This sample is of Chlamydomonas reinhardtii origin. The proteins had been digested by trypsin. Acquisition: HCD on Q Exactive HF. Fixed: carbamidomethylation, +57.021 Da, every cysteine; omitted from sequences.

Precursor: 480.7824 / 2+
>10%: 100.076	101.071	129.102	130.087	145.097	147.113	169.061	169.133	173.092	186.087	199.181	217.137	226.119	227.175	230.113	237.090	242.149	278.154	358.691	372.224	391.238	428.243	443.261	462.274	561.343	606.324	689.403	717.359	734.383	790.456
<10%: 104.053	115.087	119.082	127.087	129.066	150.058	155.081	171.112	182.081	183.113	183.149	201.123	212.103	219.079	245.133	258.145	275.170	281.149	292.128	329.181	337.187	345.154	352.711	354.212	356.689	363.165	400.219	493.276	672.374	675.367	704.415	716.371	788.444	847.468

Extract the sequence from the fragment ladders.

Precursor m/z 480.7824, charge 2+, neutral mass 959.550 Da.

y ladder, read from the C-terminal end, beginning with water plus a proton (19.018):
y1 147.113: +128.095 = K
y2 275.170: +128.057 = Q
y3 372.224: +97.054 = P
y4 443.261: +71.037 = A
y5 606.324: +163.063 = Y
y6 734.383: +128.059 = Q
y7 847.468: +113.085 = L/I
Intact peptide (MH+) less the final y ion: 113.09 = L/I

Matched to LLQYAPQK, 959.544 Da calc. Caveat: nothing in these steps tells L from I.

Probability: 0.99
Interpreted peaks:
- 147.113: y1+
- 275.170: y2+
- 372.224: y3+
- 443.261: y4+
- 606.324: y5+
- 734.383: y6+
- 847.468: y7+
- 227.175: b2+
- 129.102: y1-H2O+
- 130.087: y1-NH3+
- 258.145: y2-NH3+
- 354.212: y3-H2O+
- 717.359: y6-NH3+
- 199.181: a2+
- 363.165: QYA internal
- 101.071: imm. Q
Looks chimeric with: ATTQVALMK, charge 2, m/z 481.77; its peaks: b2+ 173.092, y2+ 278.154, y3+ 391.238, y4+ 462.274, y5+ 561.343, y6+ 689.403